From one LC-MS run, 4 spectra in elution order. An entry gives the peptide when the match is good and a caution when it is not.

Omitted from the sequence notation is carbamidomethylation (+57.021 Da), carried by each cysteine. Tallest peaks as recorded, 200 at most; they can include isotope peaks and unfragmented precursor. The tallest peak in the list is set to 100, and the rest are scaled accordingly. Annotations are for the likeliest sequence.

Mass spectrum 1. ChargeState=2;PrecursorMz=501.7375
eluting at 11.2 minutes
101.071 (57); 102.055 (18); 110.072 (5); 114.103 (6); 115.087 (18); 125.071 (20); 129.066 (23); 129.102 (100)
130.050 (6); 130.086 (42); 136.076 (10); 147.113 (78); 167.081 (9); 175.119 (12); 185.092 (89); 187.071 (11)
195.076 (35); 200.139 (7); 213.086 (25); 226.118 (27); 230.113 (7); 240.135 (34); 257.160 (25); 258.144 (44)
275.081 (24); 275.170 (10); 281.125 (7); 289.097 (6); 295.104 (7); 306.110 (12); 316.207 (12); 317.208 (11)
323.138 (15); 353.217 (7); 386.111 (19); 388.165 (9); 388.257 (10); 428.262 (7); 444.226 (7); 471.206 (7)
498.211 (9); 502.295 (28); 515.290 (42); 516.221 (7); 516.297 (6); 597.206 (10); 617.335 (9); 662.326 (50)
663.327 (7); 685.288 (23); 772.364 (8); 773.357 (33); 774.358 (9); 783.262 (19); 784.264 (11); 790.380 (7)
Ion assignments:
147.113: y1 +K
275.170: y2 +Q
388.257: y3 +L
662.326: y5 +CN
790.380: y6 +Q
444.226: y7²⁺ +P
213.086: b2 +DP
129.102: y1-H2O
130.086: y1-NH3
257.160: y2-H2O
258.144: y2-NH3
773.357: y6-NH3
195.076: b2-H2O
323.138: b3-H2O
597.206: b5-H2O
185.092: a2
226.118: int PQ
275.081: int CN
289.097: int QC
388.165: int CNL
516.221: int QCNL
101.071: imm Q
663.327: y5 iso1
774.358: y6-NH3 iso1
Leading candidate: DPQCNLQK
Reliability: 0.99
Mods: only the fixed ones | Theoretical neutral mass: 1001.4600 Da | Precursor mass error: +0.4 ppm | Neutral mass: 1001.460 Da

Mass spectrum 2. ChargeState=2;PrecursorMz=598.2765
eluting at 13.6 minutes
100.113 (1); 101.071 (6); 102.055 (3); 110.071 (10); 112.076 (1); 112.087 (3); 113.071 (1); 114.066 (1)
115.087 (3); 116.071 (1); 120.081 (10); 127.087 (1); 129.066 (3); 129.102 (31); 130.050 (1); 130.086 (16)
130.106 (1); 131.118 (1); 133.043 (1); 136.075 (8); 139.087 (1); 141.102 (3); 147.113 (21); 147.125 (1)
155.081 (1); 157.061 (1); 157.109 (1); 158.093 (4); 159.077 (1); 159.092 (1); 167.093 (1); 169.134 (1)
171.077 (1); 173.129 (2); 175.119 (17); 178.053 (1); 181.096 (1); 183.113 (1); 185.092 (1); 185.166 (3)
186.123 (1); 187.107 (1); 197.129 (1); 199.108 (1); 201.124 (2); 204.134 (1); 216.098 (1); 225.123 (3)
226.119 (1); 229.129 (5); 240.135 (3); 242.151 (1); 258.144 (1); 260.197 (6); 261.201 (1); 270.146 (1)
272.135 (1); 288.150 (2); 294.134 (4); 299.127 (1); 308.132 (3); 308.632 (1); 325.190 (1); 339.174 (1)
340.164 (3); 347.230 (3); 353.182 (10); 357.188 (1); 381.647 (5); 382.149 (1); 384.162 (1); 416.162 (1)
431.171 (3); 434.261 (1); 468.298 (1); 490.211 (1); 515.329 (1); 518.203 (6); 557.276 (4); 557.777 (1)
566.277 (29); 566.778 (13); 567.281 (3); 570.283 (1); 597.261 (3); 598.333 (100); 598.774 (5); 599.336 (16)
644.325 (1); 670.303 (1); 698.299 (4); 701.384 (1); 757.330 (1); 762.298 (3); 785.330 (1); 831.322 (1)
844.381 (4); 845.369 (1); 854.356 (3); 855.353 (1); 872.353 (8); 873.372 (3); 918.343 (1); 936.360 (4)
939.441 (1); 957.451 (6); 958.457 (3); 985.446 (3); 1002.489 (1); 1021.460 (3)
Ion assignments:
147.113: y1 +K
260.197: y2 +L
347.230: y3 +S
434.261: y4 +S
431.171: b3 +[+27.9949]-MRD
518.203: b4 +S
308.132: b5²⁺ +P
762.298: b6 +M[+15.9949]
381.647: b6²⁺
936.360: b8 +SS
129.102: y1-H2O
130.086: y1-NH3
701.384: y7-CH4SO
299.127: b5-H2O²⁺
785.330: b7-CH4SO
416.162: b7-H2O²⁺
872.353: b8-CH4SO
918.343: b8-H2O
985.446: b9-CH4SO
288.150: a2
490.211: a4
566.277: precursor-CH4SO²⁺
112.087: imm R-NH3
130.106: y1-H2O iso1
261.201: y2 iso1
308.632: b5²⁺ iso1
382.149: b6²⁺ iso1
566.778: precursor-CH4SO²⁺ iso1
567.281: precursor-CH4SO²⁺ iso2
Leading candidate: [+27.9949]-MRDSPM[+15.9949]SSLK
Reliability: 0.60
Lower-ranked matches: MRDS[+27.9949]PM[+15.9949]SSLK, probability 0.05
Localization is not certain.
Neutral mass: 1194.538 Da

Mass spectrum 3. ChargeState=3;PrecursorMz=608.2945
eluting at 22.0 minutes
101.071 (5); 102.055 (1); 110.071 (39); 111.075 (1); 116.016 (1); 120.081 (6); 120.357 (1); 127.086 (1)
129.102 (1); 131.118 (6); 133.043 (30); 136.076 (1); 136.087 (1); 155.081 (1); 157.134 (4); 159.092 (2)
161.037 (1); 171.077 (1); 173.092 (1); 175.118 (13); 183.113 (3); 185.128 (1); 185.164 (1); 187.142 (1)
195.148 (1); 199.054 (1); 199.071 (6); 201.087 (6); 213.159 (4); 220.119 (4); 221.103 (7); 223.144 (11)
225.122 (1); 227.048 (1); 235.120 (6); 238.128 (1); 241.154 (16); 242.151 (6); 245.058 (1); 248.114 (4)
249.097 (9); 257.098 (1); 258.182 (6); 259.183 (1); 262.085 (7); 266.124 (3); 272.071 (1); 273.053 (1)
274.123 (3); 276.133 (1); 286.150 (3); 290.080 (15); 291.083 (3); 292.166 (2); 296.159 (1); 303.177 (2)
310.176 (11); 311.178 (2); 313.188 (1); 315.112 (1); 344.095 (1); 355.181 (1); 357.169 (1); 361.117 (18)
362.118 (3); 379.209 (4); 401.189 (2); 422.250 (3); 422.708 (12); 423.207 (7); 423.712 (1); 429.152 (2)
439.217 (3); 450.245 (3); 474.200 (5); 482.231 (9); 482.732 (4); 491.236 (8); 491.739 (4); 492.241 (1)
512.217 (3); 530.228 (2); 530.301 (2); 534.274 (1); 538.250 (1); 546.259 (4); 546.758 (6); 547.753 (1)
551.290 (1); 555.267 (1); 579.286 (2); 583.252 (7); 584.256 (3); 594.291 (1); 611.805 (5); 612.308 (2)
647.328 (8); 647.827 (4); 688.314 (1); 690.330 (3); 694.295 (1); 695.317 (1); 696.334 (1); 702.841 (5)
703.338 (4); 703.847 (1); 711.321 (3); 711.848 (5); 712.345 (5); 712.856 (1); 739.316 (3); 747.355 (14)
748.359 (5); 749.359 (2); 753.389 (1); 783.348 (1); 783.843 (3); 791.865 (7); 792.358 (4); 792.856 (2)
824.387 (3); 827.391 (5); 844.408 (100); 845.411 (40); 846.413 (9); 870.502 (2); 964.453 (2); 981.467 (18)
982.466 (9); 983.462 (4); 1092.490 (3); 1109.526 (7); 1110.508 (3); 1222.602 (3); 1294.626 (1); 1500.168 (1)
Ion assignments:
175.118: y1 +R
303.177: y2 +Q
530.301: y4 +NI
690.330: y5 +C
747.355: y6 +G
844.408: y7 +P
422.708: y7²⁺
981.467: y8 +H
491.236: y8²⁺
1109.526: y9 +Q
555.267: y9²⁺
1222.602: y10 +L
611.805: y10²⁺
647.328: y11²⁺ +A
711.848: y12²⁺ +E
791.865: y13²⁺ +C
241.154: b2 +[+27.9949]-VL
401.189: b3 +C
530.228: b4 +E
286.150: y2-NH3
1092.490: y9-NH3
546.758: y9-NH3²⁺
702.841: y12-H2O²⁺
783.348: y13-NH3²⁺
223.144: b2-H2O
512.217: b4-H2O
583.252: b5-H2O
696.334: b6-H2O
824.387: b7-H2O
213.159: a2
127.086: int PG-CO
155.081: int PG
157.134: int AL-CO
173.092: int EA-CO
185.128: int AL
201.087: int EA
235.120: int HP
238.128: int QH-CO
242.151: int LQ
262.085: int CE-CO
266.124: int QH
272.071: int CE-H2O
274.123: int LC
290.080: int CE
313.188: int ALQ
315.112: int PGC
361.117: int CEA
379.209: int LQH
429.152: int PGCN
450.245: int ALQH
474.200: int LCEA
101.071: imm Q
102.055: imm E
110.071: imm H
133.043: imm C(cam)
111.075: imm H iso1
291.083: int CE iso1
362.118: int CEA iso1
423.207: y7²⁺ iso1
423.712: y7²⁺ iso2
491.739: y8²⁺ iso1
492.241: y8²⁺ iso2
584.256: b5-H2O iso1
612.308: y10²⁺ iso1
647.827: y11²⁺ iso1
703.338: y12-H2O²⁺ iso1
712.345: y12²⁺ iso1
748.359: y6 iso1
749.359: y6 iso2
845.411: y7 iso1
846.413: y7 iso2
982.466: y8 iso1
983.462: y8 iso2
Leading candidate: [+27.9949]-VLCEALQHPGCNIQR
Reliability: 0.70
Neutral mass: 1821.862 Da

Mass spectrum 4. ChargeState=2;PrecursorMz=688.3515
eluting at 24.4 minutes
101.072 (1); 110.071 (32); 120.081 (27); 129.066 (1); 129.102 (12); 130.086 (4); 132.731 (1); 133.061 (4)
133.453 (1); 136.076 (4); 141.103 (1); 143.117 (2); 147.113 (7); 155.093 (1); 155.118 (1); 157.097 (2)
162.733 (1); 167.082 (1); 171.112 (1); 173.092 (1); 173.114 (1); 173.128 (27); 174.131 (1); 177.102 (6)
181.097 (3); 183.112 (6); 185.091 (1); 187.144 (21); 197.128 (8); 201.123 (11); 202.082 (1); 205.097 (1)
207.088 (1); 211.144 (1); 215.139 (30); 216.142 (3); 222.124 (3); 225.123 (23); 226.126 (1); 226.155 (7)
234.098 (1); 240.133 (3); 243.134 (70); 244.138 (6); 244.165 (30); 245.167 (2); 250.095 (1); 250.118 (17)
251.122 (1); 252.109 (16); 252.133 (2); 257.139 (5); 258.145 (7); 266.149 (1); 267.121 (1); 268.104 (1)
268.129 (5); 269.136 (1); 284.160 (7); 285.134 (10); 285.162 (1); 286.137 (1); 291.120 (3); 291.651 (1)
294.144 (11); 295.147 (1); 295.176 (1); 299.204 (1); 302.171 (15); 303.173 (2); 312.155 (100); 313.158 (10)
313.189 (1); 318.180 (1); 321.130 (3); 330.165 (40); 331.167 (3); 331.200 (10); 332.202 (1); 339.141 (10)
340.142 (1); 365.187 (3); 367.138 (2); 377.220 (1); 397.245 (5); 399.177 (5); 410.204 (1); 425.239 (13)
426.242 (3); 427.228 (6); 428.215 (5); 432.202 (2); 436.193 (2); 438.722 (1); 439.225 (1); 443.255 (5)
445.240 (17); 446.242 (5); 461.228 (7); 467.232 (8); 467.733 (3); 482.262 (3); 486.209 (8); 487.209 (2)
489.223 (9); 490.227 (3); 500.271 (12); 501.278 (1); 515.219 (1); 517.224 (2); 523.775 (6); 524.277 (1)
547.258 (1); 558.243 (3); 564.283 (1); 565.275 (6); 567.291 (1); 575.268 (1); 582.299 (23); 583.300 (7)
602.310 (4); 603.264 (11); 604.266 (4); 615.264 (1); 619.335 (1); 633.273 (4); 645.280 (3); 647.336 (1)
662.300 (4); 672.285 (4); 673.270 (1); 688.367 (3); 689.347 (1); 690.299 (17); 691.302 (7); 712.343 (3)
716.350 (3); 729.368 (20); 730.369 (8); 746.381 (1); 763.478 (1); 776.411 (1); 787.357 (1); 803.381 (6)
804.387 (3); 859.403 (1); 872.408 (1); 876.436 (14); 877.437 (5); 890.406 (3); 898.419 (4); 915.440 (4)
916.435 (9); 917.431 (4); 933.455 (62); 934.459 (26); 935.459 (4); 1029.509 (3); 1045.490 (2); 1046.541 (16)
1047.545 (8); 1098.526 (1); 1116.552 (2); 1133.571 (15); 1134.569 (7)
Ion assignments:
147.113: y1 +K
244.165: y2 +P
331.200: y3 +S
445.240: y4 +N
582.299: y5 +H
729.368: y6 +F
365.187: y6²⁺
876.436: y7 +F
438.722: y7²⁺
933.455: y8 +G
467.232: y8²⁺
1046.541: y9 +L
523.775: y9²⁺
1133.571: y10 +S
567.291: y10²⁺
243.134: b2 +[+27.9949]-TL
330.165: b3 +S
500.271: b5 +LG
647.336: b6 +F
129.102: y1-H2O
130.086: y1-NH3
226.155: y2-H2O
313.189: y3-H2O
427.228: y4-H2O
428.215: y4-NH3
564.283: y5-H2O
565.275: y5-NH3
712.343: y6-NH3
859.403: y7-NH3
915.440: y8-H2O
916.435: y8-NH3
1029.509: y9-NH3
1116.552: y10-NH3
225.123: b2-H2O
312.155: b3-H2O
425.239: b4-H2O
482.262: b5-H2O
215.139: a2
302.171: a3
143.117: int LG-CO
157.097: int SP-CO
167.082: int SP-H2O
171.112: int LG
173.128: int LS-CO
177.102: int GF-CO
183.112: int LS-H2O
185.091: int SP
201.123: int LS
202.082: int NS
205.097: int GF
240.133: int SLG-H2O
252.109: int HN
257.139: int FH-CO
258.145: int SLG
285.134: int FH
295.147: int FF
318.180: int LGF
321.130: int HNS-H2O
339.141: int HNS
399.177: int FHN
432.202: int FFH
436.193: int HNSP
486.209: int FHNS
489.223: int GFFH
110.071: imm H
120.081: imm F
174.131: int LS-CO iso1
216.142: a2 iso1
226.126: b2-H2O iso1
244.138: b2 iso1
245.167: y2 iso1
286.137: int FH iso1
303.173: a3 iso1
313.158: b3-H2O iso1
331.167: b3 iso1
332.202: y3 iso1
340.142: int HNS iso1
426.242: b4-H2O iso1
446.242: y4 iso1
467.733: y8²⁺ iso1
487.209: int FHNS iso1
490.227: int GFFH iso1
501.278: b5 iso1
524.277: y9²⁺ iso1
583.300: y5 iso1
730.369: y6 iso1
877.437: y7 iso1
917.431: y8-NH3 iso1
934.459: y8 iso1
935.459: y8 iso2
1047.545: y9 iso1
1134.569: y10 iso1
Leading candidate: [+27.9949]-TLSLGFFHNSPK
Reliability: 0.90
Mods: formylation on the N-terminus | Theoretical neutral mass: 1374.6932 Da | Precursor mass error: -3.5 ppm | Neutral mass: 1374.688 Da

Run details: The specimen is from Mus musculus. Cleavage enzyme: trypsin. Recorded with HCD fragmentation (instrument: Q Exactive HF).